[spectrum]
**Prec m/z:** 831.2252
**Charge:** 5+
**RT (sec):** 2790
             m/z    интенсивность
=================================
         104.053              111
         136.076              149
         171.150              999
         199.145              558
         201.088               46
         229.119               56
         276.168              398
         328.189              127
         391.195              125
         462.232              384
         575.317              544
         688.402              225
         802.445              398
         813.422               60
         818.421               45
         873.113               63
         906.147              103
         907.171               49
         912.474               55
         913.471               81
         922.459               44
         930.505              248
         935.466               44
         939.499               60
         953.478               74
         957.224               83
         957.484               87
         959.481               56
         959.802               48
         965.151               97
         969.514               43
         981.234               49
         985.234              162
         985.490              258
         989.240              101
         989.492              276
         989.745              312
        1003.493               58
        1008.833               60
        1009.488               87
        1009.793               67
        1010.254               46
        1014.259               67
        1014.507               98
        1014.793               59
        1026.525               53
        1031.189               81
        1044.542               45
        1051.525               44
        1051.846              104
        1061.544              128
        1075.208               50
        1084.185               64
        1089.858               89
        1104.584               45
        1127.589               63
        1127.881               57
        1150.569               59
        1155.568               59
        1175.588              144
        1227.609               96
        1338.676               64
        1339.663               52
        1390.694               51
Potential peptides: {"VVEAEAEVPRAMAEALRQGKLGVMDYYNMQNLLADTR": 0.90}
Error: +7.1 ppm; Matched intensity: 58%; Bond coverage: 12 of 36; Precursor neutral mass: 4151.090 Da; Residues the ladder does not order: A4-M12, A13-Y27, T36-R37
Marked peaks: 276.168 is y2+ +TR; 391.195 is y3+ +D; 462.232 is y4+ +A; 575.317 is y5+ +L; 688.402 is y6+ +L; 802.445 is y7+ +N; 930.505 is y8+ +Q; 1061.544 is y9+ +M; 1175.588 is y10+ +N; 957.484 is y25+++; 199.145 is b2+ +VV; 328.189 is b3+ +E; 1031.189 is b28+++; 1155.568 is b31+++ +MQN; 913.471 is y8-NH3+; 171.150 is a2+; 201.088 is EA internal; 229.119 is VE internal; 104.053 is immonium M; 136.076 is immonium Y

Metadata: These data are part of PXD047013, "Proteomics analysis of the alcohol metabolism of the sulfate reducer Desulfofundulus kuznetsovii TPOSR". Sample: Desulfofundulus sp. TPOSR. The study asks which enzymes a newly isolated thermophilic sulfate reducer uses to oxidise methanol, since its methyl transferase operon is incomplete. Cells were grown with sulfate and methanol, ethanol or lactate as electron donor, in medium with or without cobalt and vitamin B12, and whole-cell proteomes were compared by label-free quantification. Recorded for this sample: strain: TPOSR (DSM 110707); genome: GCF_011393055.1; material: cells; treatment: lactate (20 mM) as electron donor; time: mid-exponential phase. Digestion of the proteins employed trypsin. Instrument: Orbitrap Exploris 480 (fragmentation by HCD).